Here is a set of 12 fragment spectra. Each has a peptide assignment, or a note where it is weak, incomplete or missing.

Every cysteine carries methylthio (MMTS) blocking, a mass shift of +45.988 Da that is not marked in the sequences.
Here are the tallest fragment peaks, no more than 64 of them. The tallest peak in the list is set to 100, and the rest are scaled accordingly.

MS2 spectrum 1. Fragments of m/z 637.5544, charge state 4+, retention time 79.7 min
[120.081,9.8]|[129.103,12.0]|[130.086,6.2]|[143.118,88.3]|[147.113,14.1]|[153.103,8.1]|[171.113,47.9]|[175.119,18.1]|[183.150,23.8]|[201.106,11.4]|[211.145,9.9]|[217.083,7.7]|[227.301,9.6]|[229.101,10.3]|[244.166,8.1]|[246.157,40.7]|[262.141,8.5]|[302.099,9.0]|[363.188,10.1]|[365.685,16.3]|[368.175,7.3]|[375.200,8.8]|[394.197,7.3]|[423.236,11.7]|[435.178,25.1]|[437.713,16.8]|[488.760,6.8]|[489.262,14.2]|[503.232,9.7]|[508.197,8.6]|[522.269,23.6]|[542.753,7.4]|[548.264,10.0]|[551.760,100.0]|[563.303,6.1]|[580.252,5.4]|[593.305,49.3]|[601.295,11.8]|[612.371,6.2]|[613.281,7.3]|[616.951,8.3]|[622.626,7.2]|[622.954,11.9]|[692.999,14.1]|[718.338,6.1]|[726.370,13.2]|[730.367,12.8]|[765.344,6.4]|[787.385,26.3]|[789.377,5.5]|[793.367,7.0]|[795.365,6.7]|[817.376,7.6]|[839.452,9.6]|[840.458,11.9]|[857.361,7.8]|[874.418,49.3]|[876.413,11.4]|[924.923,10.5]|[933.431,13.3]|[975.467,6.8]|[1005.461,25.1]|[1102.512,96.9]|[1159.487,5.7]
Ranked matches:
* VANGEPLPLSQSEVPMSGHAFEAR with an aluminium ion in place of three protons (+23.958 Da); the site is not settled - fairly confident
Identified fragments: 120.081 [imm F]; 143.118 [a2]; 153.103 [b2-18]; 171.113 [b2]; 175.119 [y1]; 183.150 [internal PL-28]; 201.106 [internal PM-28]; 211.145 [internal PL]; 229.101 [internal PM]; 246.157 [y2]; 365.685 [y6^2+]; 368.175 [y10^3+]; 375.200 [y3]; 394.197 [y7^2+]; 437.713 [y8^2+]; 503.232 [y9^2+]; 522.269 [y4]; 542.753 [y10-18^2+]; 551.760 [y10^2+]; 593.305 [y5]; 601.295 [y11^2+]; 622.954 [y17^3+]; 692.999 [y19^3+]; 730.367 [y6]; 787.385 [y7]; 874.418 [y8]; 924.923 [y17-18^2+]; 1005.461 [y9]; 1102.512 [y10]

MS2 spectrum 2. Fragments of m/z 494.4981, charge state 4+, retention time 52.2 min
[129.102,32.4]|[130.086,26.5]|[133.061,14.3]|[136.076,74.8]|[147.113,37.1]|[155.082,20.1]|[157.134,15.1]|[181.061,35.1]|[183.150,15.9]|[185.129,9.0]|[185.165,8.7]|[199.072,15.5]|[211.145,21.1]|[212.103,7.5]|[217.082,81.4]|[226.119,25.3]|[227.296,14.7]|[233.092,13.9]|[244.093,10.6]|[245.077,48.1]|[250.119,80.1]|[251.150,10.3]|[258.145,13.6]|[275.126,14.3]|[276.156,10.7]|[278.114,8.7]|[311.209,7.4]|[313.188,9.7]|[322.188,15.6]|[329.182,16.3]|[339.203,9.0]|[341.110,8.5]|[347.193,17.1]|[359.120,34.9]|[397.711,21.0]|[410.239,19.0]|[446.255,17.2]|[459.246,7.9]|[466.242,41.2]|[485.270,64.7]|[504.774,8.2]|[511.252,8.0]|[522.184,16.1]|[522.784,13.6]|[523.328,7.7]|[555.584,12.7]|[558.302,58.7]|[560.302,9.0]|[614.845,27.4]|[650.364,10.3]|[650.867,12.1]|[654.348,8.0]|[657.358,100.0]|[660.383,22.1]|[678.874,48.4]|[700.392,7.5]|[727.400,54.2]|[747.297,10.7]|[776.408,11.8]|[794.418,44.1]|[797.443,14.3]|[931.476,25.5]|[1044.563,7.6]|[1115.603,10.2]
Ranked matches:
* DQ(+0.98)NYPGAIAIHHPNVAEK - leaning
* DQN(+0.98)YPGAIAIHHPNVAEK - doubtful
Too few site-determining ions to place the modification firmly.
Protein's organism: Achromobacter lyticus
Identified fragments (first sequence): 129.102 [y1-18]; 130.086 [y1-17]; 136.076 [imm Y]; 147.113 [y1]; 155.082 [internal PG]; 157.134 [internal AI-28]; 185.129 [internal AI]; 212.103 [internal PN]; 217.082 [a2]; 226.119 [internal PGA]; 244.093 [internal Q(+0.98)N]; 245.077 [b2]; 250.119 [internal NY-28]; 251.150 [internal IH]; 258.145 [y2-18]; 275.126 [internal HH]; 276.156 [y2]; 278.114 [internal NY]; 313.188 [internal GAIA]; 322.188 [internal AIH]; 329.182 [y6^2+]; 339.203 [internal PGAI]; 341.110 [b3-18]; 347.193 [y3]; 359.120 [b3]; 397.711 [y7^2+]; 410.239 [internal PGAIA]; 459.246 [internal AIHH]; 466.242 [y8^2+]; 485.270 [y14^3+]; 511.252 [internal PNVAE]; 522.184 [b4]; 522.784 [y9^2+]; 523.328 [internal PGAIAI]; 558.302 [y10^2+]; 560.302 [y5]; 614.845 [y11^2+]; 650.364 [y12^2+]; 650.867 [y12^2+ isotope]; 657.358 [y6]; 678.874 [y13^2+]; 727.400 [y14^2+]; 747.297 [b7]; 776.408 [y7-18]; 794.418 [y7]; 931.476 [y8]; 1044.563 [y9]; 1115.603 [y10]

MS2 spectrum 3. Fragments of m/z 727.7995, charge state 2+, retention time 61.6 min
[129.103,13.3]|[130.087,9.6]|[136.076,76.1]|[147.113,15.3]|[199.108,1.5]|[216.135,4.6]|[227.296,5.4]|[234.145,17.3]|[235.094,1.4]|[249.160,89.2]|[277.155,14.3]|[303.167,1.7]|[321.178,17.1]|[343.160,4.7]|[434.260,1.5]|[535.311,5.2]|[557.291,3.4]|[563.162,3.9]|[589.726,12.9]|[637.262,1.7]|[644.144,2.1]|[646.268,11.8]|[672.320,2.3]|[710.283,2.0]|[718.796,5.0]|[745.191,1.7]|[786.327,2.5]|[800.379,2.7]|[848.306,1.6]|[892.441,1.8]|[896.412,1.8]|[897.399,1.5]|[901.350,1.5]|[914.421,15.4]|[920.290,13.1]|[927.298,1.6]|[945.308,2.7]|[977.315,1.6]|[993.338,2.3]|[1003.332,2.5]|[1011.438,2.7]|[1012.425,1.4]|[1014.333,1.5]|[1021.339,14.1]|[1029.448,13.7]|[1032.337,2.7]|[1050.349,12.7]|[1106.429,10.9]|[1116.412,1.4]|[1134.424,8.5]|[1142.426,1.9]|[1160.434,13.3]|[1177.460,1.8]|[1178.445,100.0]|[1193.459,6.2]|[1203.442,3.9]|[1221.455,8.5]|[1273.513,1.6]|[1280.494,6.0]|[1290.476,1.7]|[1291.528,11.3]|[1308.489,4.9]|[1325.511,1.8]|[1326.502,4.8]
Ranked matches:
* YICDNQDTISSK plus a sodium ion in place of a proton (+21.982 Da), site not determined - fairly confident
Protein's organism: Bos taurus
Identified fragments: 129.103 [y1-18]; 130.087 [y1-17]; 136.076 [imm Y]; 147.113 [y1]; 216.135 [y2-18]; 234.145 [y2]; 249.160 [a2]; 277.155 [b2]; 303.167 [y3-18]; 321.178 [y3]; 434.260 [y4]; 535.311 [y5]; 563.162 [b4]; 589.726 [y10^2+]; 637.262 [y11-18^2+]; 646.268 [y11^2+]; 718.796 [p-18^2+]; 892.441 [y8]; 920.290 [b7]; 993.338 [a8]; 1003.332 [b8-18]; 1011.438 [y9-18]; 1012.425 [y9-17]; 1021.339 [b8]; 1029.448 [y9]; 1106.429 [a9]; 1116.412 [b9-18]; 1134.424 [b9]; 1160.434 [y10-18]; 1178.445 [y10]; 1193.459 [a10]; 1203.442 [b10-18]; 1221.455 [b10]; 1273.513 [y11-18]; 1280.494 [a11]; 1290.476 [b11-18]; 1291.528 [y11]; 1308.489 [b11]

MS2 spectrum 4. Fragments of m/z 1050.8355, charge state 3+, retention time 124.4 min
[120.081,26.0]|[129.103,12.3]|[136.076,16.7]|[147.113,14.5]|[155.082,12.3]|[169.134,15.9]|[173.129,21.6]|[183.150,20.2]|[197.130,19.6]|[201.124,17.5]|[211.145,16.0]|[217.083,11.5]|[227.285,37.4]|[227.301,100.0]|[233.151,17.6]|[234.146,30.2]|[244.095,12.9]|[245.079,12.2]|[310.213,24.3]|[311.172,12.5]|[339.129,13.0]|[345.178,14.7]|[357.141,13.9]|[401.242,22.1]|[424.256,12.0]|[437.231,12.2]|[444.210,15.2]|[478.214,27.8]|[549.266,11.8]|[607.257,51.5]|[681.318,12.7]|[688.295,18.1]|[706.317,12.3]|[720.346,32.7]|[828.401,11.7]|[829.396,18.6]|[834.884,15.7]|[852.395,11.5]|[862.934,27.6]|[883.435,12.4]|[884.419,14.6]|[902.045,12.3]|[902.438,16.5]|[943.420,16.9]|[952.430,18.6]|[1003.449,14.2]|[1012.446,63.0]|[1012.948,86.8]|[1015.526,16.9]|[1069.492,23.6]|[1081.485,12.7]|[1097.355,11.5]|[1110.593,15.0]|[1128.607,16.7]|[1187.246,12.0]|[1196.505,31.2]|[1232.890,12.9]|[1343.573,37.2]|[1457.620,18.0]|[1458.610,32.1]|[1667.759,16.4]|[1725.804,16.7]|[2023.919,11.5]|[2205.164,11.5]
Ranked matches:
* TVNEFN(+0.98)PVIIPSNGPLNFDETMIEDESK - fairly confident
Elemental formula: C138H212N32O50S; Monoisotopic mass: 3149.4751 Da; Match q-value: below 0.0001
Identified fragments: 120.081 [imm F]; 129.103 [y1-18]; 147.113 [y1]; 173.129 [a2]; 201.124 [b2]; 234.146 [y2]; 310.213 [internal PVI]; 345.178 [y3-18]; 444.210 [b4]; 478.214 [y4]; 607.257 [y5]; 688.295 [b6-18]; 706.317 [b6]; 720.346 [y6]; 884.419 [b8-18]; 902.438 [b8]; 952.430 [y8]; 1003.449 [y18-17^2+]; 1015.526 [b9]; 1081.485 [y9]; 1110.593 [b10-18]; 1128.607 [b10]; 1196.505 [y10]; 1343.573 [y11]; 1457.620 [y12]; 1667.759 [y14]

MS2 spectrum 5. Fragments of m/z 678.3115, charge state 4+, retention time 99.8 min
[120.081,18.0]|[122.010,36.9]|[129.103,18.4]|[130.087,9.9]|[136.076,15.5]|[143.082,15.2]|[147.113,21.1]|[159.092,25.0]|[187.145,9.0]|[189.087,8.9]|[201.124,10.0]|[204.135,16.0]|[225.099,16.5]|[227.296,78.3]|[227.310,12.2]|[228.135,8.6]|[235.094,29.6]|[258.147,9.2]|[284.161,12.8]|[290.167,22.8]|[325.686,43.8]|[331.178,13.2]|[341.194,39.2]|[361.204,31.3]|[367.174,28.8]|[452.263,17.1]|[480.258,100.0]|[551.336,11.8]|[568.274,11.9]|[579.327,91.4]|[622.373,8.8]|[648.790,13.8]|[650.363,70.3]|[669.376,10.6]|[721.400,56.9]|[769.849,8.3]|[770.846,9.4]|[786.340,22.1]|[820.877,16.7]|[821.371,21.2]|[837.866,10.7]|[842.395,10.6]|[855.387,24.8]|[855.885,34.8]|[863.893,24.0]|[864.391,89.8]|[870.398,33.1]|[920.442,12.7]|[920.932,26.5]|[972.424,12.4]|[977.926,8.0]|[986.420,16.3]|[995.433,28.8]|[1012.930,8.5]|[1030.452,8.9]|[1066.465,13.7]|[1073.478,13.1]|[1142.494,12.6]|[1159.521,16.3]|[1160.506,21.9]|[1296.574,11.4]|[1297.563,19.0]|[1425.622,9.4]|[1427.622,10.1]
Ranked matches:
* HSAALVAACISTIEHSTWNESN(+0.98)HGK - leaning
* HSAALVAACISTIEHSTWN(+0.98)ESNHGK - doubtful
Too few site-determining ions to place the modification firmly.
Identified fragments (first sequence): 129.103 [y1-18]; 130.087 [y1-17]; 143.082 [internal AA]; 147.113 [y1]; 159.092 [imm W]; 189.087 [internal ST]; 201.124 [internal IS]; 204.135 [y2]; 225.099 [b2]; 290.167 [b6^2+]; 325.686 [b7^2+]; 341.194 [y3]; 361.204 [b8^2+]; 367.174 [b4]; 452.263 [a5]; 480.258 [b5]; 551.336 [a6]; 579.327 [b6]; 622.373 [a7]; 650.363 [b7]; 721.400 [b8]; 786.340 [y7]; 820.877 [y14^2+]; 821.371 [y14^2+ isotope]; 855.387 [b24^3+]; 864.391 [y15^2+]; 870.398 [b9]; 920.932 [y16^2+]; 972.424 [y8]; 986.420 [y17-18^2+]; 995.433 [y17^2+]; 1066.465 [y19^2+]; 1073.478 [y9]; 1142.494 [y10-18]; 1160.506 [y10]; 1297.563 [y11]

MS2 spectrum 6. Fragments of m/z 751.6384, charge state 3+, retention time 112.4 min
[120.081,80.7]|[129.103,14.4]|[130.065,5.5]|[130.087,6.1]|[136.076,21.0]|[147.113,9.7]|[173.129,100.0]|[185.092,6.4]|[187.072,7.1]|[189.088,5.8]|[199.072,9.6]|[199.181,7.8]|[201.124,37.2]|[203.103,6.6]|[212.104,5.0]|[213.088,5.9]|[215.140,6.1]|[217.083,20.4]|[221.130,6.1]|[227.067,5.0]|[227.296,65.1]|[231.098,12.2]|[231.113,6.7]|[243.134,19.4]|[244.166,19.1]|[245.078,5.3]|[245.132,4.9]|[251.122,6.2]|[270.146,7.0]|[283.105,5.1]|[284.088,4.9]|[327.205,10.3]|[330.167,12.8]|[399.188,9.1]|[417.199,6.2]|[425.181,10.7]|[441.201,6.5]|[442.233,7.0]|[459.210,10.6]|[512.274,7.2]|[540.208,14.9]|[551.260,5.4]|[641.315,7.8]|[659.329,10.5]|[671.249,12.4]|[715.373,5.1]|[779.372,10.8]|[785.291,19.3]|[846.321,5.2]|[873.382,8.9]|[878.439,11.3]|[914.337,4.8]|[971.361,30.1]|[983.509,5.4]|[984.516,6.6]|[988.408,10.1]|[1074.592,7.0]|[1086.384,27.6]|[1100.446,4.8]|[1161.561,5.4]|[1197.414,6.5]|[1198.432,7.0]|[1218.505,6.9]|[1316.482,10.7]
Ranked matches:
* SLSELEMFTEDGENMDT(+79.97)PK - confident
Elemental formula: C90H142N21O40PS2; Monoisotopic mass: 2251.8902 Da; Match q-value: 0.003
Identified fragments: 120.081 [imm F]; 129.103 [y1-18]; 130.087 [y1-17]; 147.113 [y1]; 173.129 [a2]; 187.072 [internal GE]; 189.088 [internal SE-28]; 199.072 [internal SE-18]; 201.124 [b2]; 203.103 [internal TE-28]; 213.088 [internal TE-18]; 215.140 [internal EL-28]; 217.083 [internal SE]; 227.067 [internal ED-18]; 231.098 [internal TE]; 243.134 [internal EL]; 244.166 [y2]; 245.078 [internal ED]; 270.146 [b3-18]; 327.205 [y3-98]; 330.167 [internal LSE]; 399.188 [b4-18]; 417.199 [b4]; 425.181 [y3]; 442.233 [y4-98]; 459.210 [internal SELE]; 512.274 [b5-18]; 540.208 [y4]; 641.315 [b6-18]; 659.329 [b6]; 671.249 [y5]; 785.291 [y6]; 873.382 [y8-98]; 914.337 [y7]; 971.361 [y8]; 988.408 [y9-98]; 1086.384 [y9]; 1197.414 [y10-18]; 1218.505 [y11-98]; 1316.482 [y11]

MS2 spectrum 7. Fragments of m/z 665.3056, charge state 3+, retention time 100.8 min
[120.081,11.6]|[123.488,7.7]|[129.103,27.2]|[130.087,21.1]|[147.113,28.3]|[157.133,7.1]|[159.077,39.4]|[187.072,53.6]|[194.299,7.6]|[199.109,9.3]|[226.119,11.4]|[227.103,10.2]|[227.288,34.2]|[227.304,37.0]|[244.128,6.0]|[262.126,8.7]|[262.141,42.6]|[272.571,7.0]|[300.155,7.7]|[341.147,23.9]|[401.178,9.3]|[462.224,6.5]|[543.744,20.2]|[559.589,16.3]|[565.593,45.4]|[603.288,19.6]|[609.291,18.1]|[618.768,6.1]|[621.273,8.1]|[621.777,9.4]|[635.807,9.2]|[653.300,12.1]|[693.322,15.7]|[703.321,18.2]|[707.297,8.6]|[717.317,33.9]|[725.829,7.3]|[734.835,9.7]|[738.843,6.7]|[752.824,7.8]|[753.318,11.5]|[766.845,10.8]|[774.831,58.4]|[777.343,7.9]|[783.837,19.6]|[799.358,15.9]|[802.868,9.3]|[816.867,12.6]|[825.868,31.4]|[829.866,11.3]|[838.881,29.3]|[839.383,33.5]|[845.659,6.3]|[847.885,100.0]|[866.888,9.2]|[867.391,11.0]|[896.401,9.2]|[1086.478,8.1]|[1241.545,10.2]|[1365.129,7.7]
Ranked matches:
* DAIPENLPPLTADFAEDK + a calcium ion in place of two protons (+37.947 Da) (site open) - fairly confident
Protein's organism: Bos taurus
Identified fragments: 120.081 [imm F]; 129.103 [y1-18]; 130.087 [y1-17]; 147.113 [y1]; 159.077 [a2]; 187.072 [b2]; 199.109 [internal PE-28]; 227.103 [internal PE]; 244.128 [y2-18]; 262.141 [y2]; 300.155 [b3]; 341.147 [internal PEN]; 462.224 [y4]; 565.593 [y15^3+]; 603.288 [y16^3+]; 609.291 [y5]; 621.273 [y11^2+]; 621.777 [y11^2+ isotope]; 725.829 [y13-18^2+]; 734.835 [y13^2+]; 799.358 [y14^2+]; 838.881 [y15-18^2+]; 839.383 [y15-18^2+ isotope]; 847.885 [y15^2+]; 1241.545 [y11]

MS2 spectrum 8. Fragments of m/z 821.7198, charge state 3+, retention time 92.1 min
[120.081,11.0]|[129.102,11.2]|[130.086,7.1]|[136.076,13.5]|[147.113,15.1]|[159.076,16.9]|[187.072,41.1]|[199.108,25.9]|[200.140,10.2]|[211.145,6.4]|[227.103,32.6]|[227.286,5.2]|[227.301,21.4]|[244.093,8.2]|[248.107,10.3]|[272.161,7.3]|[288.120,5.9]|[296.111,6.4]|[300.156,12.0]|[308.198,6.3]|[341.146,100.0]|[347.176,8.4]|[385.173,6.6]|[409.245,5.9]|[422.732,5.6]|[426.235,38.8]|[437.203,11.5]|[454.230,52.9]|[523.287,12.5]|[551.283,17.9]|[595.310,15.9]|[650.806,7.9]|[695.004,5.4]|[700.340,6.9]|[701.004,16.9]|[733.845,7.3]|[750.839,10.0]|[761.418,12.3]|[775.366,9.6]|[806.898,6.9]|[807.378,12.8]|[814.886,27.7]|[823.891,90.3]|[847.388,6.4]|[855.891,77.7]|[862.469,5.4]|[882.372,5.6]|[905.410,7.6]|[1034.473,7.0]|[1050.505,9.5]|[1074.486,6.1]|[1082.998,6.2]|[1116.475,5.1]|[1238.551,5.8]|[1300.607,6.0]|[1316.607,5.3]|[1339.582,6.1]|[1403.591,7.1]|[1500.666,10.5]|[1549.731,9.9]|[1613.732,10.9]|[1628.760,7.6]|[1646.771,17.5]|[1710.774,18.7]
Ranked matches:
* DAIPENLPP(+15.99)LTADFAEDKDVCK - doubtful
Identified fragments: 120.081 [imm F]; 129.102 [y1-18]; 130.086 [y1-17]; 147.113 [y1]; 159.076 [a2]; 187.072 [b2]; 272.161 [a3]; 288.120 [internal TAD]; 296.111 [y2]; 300.156 [b3]; 341.146 [internal PEN]; 454.230 [internal IPEN]; 551.283 [internal PENLP]; 750.839 [y13^2+]; 855.891 [y15^2+]; 882.372 [y7]; 1500.666 [y13]; 1613.732 [y14]; 1710.774 [y15]

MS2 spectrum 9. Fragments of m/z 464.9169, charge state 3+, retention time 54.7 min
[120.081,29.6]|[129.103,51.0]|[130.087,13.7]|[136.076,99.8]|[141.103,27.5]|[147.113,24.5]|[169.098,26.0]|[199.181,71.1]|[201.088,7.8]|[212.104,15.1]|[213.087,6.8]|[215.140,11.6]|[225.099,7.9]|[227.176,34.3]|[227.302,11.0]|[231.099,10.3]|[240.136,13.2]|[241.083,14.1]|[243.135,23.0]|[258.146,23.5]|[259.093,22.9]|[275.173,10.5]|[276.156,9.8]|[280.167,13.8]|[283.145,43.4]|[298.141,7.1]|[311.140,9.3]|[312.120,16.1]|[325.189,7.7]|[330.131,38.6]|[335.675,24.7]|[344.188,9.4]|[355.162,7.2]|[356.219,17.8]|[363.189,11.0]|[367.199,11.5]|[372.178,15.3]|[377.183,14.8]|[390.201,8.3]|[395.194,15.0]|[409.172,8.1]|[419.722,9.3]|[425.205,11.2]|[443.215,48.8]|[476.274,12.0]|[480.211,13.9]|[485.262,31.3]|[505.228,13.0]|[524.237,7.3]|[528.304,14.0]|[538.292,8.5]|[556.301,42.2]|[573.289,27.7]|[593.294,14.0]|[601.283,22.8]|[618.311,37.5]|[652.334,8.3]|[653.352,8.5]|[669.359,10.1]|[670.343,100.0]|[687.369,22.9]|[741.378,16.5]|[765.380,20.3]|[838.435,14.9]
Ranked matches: unassigned

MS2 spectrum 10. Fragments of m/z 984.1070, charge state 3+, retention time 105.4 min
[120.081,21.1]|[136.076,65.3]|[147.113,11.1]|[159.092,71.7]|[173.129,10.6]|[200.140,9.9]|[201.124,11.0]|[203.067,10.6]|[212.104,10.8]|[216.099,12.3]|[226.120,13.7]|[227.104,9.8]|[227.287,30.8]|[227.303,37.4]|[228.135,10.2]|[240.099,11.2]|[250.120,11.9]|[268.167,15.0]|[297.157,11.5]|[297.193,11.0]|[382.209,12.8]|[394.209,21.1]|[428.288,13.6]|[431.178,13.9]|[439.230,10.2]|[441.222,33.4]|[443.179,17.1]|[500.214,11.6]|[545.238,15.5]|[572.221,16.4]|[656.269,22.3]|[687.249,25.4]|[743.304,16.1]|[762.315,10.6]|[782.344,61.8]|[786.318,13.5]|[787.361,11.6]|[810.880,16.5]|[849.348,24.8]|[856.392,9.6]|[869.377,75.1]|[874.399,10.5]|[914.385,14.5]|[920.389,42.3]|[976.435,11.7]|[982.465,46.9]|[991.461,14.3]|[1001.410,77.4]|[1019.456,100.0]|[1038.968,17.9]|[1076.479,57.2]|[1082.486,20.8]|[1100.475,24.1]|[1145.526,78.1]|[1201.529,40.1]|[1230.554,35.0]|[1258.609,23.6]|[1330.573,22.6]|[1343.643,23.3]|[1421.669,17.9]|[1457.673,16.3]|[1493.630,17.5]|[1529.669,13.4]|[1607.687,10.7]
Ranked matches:
* VGWSDEISPEN(-17.03)GFQYIYLSPEDHER - doubtful
* VGWSDEISPENGFQ(-17.03)YIYLSPEDHER - doubtful
Too few site-determining ions to place the modification firmly.
Identified fragments (first sequence): 120.081 [imm F]; 136.076 [imm Y]; 159.092 [imm W]; 173.129 [internal IS-28]; 201.124 [internal IS]; 203.067 [internal SD]; 227.104 [internal PE]; 441.222 [y3]; 545.238 [b5]; 656.269 [b6-18]; 782.344 [y6]; 787.361 [b7]; 856.392 [b8-18]; 869.377 [y7]; 874.399 [b8]; 982.465 [y8]; 1038.968 [y17^2+]; 1082.486 [y18^2+]; 1100.475 [b10]; 1145.526 [y9]; 1258.609 [y10]; 1421.669 [y11]; 1529.669 [b14]

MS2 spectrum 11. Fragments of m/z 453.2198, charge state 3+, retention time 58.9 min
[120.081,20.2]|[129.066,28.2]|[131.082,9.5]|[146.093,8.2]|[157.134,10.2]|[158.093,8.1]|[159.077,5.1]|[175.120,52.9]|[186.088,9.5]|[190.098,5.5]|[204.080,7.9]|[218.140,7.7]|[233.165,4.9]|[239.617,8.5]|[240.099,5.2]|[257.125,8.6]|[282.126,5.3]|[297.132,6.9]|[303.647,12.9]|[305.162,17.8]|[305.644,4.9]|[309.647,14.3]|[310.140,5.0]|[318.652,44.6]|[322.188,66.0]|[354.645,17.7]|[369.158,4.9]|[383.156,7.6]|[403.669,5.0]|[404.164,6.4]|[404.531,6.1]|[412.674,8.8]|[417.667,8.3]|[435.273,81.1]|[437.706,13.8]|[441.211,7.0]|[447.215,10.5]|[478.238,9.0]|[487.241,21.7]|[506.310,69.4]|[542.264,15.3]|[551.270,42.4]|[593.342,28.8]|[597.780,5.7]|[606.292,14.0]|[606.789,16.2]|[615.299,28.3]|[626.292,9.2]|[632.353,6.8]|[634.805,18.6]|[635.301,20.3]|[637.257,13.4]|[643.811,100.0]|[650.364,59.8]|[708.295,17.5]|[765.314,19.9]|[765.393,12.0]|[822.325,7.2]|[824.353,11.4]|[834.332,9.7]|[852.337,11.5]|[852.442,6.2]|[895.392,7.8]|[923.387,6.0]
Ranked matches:
* AGQQVSDGSALFR plus a sodium ion in place of a proton (+21.982 Da), site not determined - fairly confident
Identified fragments: 120.081 [imm F]; 129.066 [b2]; 131.082 [internal SA-28]; 158.093 [y1-17]; 159.077 [internal SA]; 175.120 [y1]; 186.088 [internal GQ]; 218.140 [y3^2+]; 240.099 [b3-17]; 257.125 [b3]; 305.162 [y2-17]; 322.188 [y2]; 435.273 [y3]; 437.706 [y8^2+]; 447.215 [p-18^3+]; 478.238 [y9-18^2+]; 487.241 [y9^2+]; 506.310 [y4]; 542.264 [y10-18^2+]; 551.270 [y10^2+]; 593.342 [y5]; 606.292 [y11-18^2+]; 606.789 [y11-17^2+]; 615.299 [y11^2+]; 632.353 [y6-18]; 634.805 [y12-18^2+]; 635.301 [y12-17^2+]; 643.811 [y12^2+]; 650.364 [y6]; 708.295 [b7]; 765.314 [b8]; 834.332 [b9-18]; 895.392 [a10]; 923.387 [b10]

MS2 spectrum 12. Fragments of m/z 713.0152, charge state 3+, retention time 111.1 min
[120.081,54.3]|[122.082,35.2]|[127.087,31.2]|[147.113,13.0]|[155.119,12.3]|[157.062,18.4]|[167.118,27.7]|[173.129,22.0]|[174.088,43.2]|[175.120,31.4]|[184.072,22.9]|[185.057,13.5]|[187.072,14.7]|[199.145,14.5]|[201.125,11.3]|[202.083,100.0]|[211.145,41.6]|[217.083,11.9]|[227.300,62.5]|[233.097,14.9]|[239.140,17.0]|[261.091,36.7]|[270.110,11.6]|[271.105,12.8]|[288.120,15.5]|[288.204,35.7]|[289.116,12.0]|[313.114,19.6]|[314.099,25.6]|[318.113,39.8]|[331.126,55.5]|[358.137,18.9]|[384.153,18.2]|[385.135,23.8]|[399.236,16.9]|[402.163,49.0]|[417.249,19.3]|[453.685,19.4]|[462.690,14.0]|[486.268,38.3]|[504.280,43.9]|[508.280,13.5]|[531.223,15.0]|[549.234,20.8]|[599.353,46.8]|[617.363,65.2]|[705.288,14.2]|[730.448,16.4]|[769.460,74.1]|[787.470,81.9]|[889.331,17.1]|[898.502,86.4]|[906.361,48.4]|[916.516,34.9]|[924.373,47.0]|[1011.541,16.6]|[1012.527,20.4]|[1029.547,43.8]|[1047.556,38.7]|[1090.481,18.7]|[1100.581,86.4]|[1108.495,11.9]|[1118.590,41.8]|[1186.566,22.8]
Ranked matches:
* NSEAFSSNSIAME(-18.01)GILSELR - doubtful
* NSEAFSSNS(-18.01)IAMEGILSELR - doubtful
* NSEAFSS(-18.01)NSIAMEGILSELR - doubtful
* NSEAFS(-18.01)SNSIAMEGILSELR - doubtful
Too few site-determining ions to place the modification firmly.
Identified fragments (first sequence): 120.081 [imm F]; 173.129 [internal SI-28]; 174.088 [a2]; 175.120 [y1]; 184.072 [b2-18]; 185.057 [b2-17]; 201.125 [internal SI]; 202.083 [b2]; 217.083 [internal SE]; 270.110 [internal SEA-18]; 271.105 [internal SSN-18]; 288.120 [internal SEA]; 288.204 [y2]; 289.116 [internal SSN]; 313.114 [b3-18]; 314.099 [b3-17]; 331.126 [b3]; 384.153 [b4-18]; 385.135 [b4-17]; 399.236 [y3-18]; 402.163 [b4]; 417.249 [y3]; 486.268 [y4-18]; 504.280 [y4]; 531.223 [b5-18]; 549.234 [b5]; 599.353 [y5-18]; 617.363 [y5]; 705.288 [b7-18]; 730.448 [y6]; 769.460 [y7-18]; 787.470 [y7]; 898.502 [y8]; 906.361 [b9-18]; 924.373 [b9]; 1011.541 [y9-18]; 1029.547 [y9]; 1090.481 [b11-18]; 1100.581 [y10]; 1108.495 [b11]

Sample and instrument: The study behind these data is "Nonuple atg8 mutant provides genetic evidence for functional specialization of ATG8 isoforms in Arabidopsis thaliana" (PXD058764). The sample originates from Arabidopsis thaliana. Sample details: strain: Col-0; material: seedlings, 7-day-old; extract: streptavidin pull-down of biotinylated proteins, on-bead trypsin digest. Protease: trypsin. Precursors were fragmented using HCD; instrument: Orbitrap Exploris 480.